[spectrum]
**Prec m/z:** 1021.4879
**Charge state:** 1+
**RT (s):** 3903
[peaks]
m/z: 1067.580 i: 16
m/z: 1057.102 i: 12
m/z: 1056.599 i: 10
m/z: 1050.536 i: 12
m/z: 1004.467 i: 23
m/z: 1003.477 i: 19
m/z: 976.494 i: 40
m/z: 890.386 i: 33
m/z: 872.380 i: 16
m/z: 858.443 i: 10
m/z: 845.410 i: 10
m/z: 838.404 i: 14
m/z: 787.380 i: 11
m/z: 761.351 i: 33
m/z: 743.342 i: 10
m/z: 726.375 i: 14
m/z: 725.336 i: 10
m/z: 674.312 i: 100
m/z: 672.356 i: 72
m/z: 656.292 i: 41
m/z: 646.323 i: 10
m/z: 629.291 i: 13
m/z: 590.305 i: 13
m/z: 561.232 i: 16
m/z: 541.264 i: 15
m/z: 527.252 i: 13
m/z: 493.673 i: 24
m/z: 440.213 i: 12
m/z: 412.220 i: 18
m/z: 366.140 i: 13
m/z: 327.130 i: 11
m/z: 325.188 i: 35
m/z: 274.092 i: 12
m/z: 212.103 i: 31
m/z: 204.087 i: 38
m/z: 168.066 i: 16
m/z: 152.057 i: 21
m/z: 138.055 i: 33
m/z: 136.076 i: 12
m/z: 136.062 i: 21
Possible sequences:
* SFDPNLSEL (near certain)
Error: +4.1 ppm; Backbone bonds with an ion: 6 of 8; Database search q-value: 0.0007; Protein: DNA mismatch repair protein Msh2 (MSH2, P43246); Protein positions: 473-481; Protein's organism: Homo sapiens; Observed mass: 1020.481 Da; Stretches of unproven order: S1-F2, P4-N5
Explained peaks: [(212.103, "int(PN)"), (325.188, "int(PNL)"), (327.130, "int(DPN)"), (412.220, "int(PNLS)"), (440.213, "int(DPNL)"), (541.264, "int(PNLSE)"), (561.232, "b5"), (672.356, "y6"), (674.312, "b6"), (743.342, "b7-H2O"), (761.351, "b7"), (787.380, "y7"), (872.380, "b8-H2O"), (890.386, "b8"), (1003.477, "precursor-H2O"), (1004.467, "precursor-NH3")]

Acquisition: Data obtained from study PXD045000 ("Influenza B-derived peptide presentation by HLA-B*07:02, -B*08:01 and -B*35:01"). The sample under study is from Homo sapiens. The sample: strain: C1R.B*35:01; material: B-lymphoblastoid cells; genotype: transfected with HLA-B*35:01; treatment: uninfected; extract: HLA class I peptides immunopurified with W6/32 antibody; fraction: pool 4. A protease was not used on the sample before the peptides were measured. MS/MS acquired on Q Exactive.